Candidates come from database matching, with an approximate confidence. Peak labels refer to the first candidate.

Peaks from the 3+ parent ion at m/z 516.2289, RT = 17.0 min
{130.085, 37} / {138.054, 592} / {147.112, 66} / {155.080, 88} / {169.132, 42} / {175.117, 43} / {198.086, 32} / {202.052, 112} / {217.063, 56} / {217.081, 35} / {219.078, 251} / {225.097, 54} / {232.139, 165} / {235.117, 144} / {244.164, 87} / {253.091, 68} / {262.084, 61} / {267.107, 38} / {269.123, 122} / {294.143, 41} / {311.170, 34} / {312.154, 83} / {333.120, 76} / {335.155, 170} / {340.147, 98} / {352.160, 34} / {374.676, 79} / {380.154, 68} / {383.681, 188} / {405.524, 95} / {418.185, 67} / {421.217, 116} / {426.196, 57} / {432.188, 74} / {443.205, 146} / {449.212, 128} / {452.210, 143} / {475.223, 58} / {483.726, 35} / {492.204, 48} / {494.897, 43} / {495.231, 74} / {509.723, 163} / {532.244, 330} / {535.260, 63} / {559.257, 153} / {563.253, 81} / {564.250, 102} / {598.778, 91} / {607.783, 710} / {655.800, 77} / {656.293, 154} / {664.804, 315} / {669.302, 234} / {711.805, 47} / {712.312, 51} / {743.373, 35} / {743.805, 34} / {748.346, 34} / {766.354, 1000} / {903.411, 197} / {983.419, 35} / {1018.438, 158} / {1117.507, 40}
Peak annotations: 766.354 = y8; 607.783 = y12 2+; 532.244 = y6; 664.804 = y13 2+; 219.078 = b2; 669.302 = y7; 903.411 = y9; 383.681 = y8 2+; 335.155 = y7 2+; 232.139 = y2; 509.723 = y10 2+; 1018.438 = y10; 656.293 = y13-NH3 2+; 559.257 = y11 2+; 443.205 = y9-H2O 2+; 235.117 = internal HP; 452.210 = y9 2+; 449.212 = internal PVDH; 269.123 = b3-CH4SO; 405.524 = y12 3+; 598.778 = y12-H2O 2+; 155.080 = b2-CH4SO; 312.154 = internal PVD; 374.676 = y8-H2O 2+; 655.800 = y13-H2O 2+; 333.120 = b3; 495.231 = precursor-CH4SO 3+ iso1; 253.091 = internal DH; 262.084 = internal M[Oxidation]N; 475.223 = y5; 426.196 = internal NPVD; 225.097 = internal DH-CO; 175.117 = y1; 494.897 = precursor-CH4SO 3+; 1117.507 = y11; 748.346 = y8-H2O; 352.160 = internal VDH; 311.170 = internal NPV
Peptide candidates: {"AM[Oxidation]NPVDHPHGGGEGR": "firm"}
Chemical formula: C62H95N23O22S | Explained intensity: 74% | Observed mass: 1545.665 Da | Residues the ladder does not order: A1-M2, G11-E13

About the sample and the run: Digestion was done with trypsin. Fragment spectra were generated by HCD and measured on Orbitrap Fusion Lumos.